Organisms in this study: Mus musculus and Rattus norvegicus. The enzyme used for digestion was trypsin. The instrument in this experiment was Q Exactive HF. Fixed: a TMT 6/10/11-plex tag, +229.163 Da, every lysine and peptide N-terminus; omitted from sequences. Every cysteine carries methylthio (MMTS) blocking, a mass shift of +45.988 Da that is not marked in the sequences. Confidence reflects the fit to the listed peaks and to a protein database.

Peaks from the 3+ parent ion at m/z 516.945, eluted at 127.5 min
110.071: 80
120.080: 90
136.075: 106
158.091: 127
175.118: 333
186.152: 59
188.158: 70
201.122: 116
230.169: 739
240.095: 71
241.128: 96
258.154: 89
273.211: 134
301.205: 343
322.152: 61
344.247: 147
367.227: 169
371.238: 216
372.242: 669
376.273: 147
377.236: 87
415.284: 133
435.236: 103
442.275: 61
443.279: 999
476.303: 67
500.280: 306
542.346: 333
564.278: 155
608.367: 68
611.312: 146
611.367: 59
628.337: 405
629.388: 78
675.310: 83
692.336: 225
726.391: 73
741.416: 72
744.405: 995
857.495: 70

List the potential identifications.
AAAVSDIQELM[Oxidation]R
Probability correct: 0.99

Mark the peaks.
443.28 -> b3+, 744.41 -> b6+, 230.17 -> intact tag, 372.24 -> b2+, 628.34 -> y5-CH4SO+, 301.21 -> b1+, 175.12 -> y1+, 542.35 -> b4+, 500.28 -> y4-CH4SO+, 692.34 -> y5+, 371.24 -> y3-CH4SO+, 564.28 -> y4+, 344.25 -> a2+, 273.21 -> a1+, 415.28 -> a3+, 158.09 -> y1-NH3+, 435.24 -> y3+, 258.15 -> y2-CH4SO+, 675.31 -> y5-NH3+, 726.39 -> b6-H2O+, 741.42 -> y6-CH4SO+, 857.50 -> b7+, 322.15 -> y2+, 611.37 -> b5-H2O+

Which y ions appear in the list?
y1, y2, y3, y4 and y5.